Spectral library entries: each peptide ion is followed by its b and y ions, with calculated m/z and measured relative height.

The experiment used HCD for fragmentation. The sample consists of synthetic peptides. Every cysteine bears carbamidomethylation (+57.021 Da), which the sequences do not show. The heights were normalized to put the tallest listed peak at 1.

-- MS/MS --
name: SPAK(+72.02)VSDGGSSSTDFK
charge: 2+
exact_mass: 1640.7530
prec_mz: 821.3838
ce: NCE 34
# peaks
mz[147.1128]=0.389(y1)  mz[185.0921]=0.281(b2)  mz[256.1292]=0.285(b3)  mz[294.1812]=0.252(y2)  mz[409.2082]=0.158(y3)
mz[456.2453]=0.751(b4)  mz[555.3137]=0.148(b5)  mz[729.3414]=0.153(y14++)  mz[771.3519]=0.175(y7)  mz[885.3948]=0.308(y9)
mz[1000.4218]=0.157(y10)  mz[1087.4539]=1.000(y11)  mz[1186.5222]=0.711(y12)  mz[1386.6383]=0.142(y13)

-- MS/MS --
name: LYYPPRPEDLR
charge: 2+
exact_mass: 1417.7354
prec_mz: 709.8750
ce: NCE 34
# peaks
mz[175.1190]=0.186(y1)  mz[277.1547]=0.104(b2)  mz[288.2030]=1.000(y2)  mz[315.1663]=0.014(y5++)  mz[440.2180]=0.013(b3)
mz[490.2696]=0.036(y8++)  mz[571.8013]=0.027(y9++)  mz[629.3253]=0.022(y5)  mz[790.4246]=0.009(b6)  mz[882.4792]=0.013(y7)
mz[979.5320]=0.029(y8)  mz[1016.5200]=0.029(b8)  mz[1131.5470]=0.807(b9)  mz[1244.6310]=0.019(b10)

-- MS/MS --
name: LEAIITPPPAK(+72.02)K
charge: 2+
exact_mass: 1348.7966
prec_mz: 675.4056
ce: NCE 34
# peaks
mz[147.1128]=0.055(y1)  mz[243.1339]=0.376(b2)  mz[314.1711]=0.586(b3)  mz[347.2289]=0.039(y2)  mz[355.2158]=0.053(y6++)
mz[405.7396]=0.008(y7++)  mz[418.2660]=0.010(y3)  mz[427.2551]=0.152(b4)  mz[515.3188]=0.103(y4)  mz[540.3392]=0.012(b5)
mz[612.3715]=0.367(y5)  mz[641.3868]=0.011(b6)  mz[709.4243]=1.000(y6)  mz[810.4720]=0.363(y7)  mz[923.5560]=0.132(y8)
mz[1036.6401]=0.042(y9)  mz[1107.6772]=0.034(y10)